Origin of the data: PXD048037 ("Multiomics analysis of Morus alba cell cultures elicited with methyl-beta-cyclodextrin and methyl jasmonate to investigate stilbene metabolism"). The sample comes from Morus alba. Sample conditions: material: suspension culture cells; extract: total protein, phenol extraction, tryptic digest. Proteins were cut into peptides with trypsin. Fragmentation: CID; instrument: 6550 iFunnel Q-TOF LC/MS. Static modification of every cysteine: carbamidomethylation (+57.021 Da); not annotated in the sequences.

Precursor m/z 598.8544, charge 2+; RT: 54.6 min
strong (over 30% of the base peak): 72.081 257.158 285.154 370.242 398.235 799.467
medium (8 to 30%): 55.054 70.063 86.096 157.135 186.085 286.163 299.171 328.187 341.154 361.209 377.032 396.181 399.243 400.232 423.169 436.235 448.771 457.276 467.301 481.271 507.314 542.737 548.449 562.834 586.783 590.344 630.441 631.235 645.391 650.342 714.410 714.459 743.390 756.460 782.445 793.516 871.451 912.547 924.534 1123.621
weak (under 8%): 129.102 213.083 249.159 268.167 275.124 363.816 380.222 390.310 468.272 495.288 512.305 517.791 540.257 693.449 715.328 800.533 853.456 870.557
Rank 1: AGGVLPGIK(carb)VDK
Conf.: 90%
PTMs: carbamylation on K9; Elemental formula: C53H93N15O16; Cleavages seen: 6 of 11; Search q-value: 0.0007; Protein match: Fructose-bisphosphate aldolase (L484_013807, W9R450); Measured neutral mass: 1195.694 Da; Residues the ladder does not order: A1-G3, I8-K9, V10-K12
Peaks accounted for:
257.158 a4
799.467 y7
285.154 b4
72.081 immonium V
398.235 b5
370.242 a5
912.547 y8
70.063 immonium P
645.391 y5
86.096 immonium L/I
400.232 y7^2
590.344 parent-NH3^2
361.209 y3
782.445 y7-NH3
186.085 b3
129.102 y1-H2O
495.288 b6
380.222 b5-H2O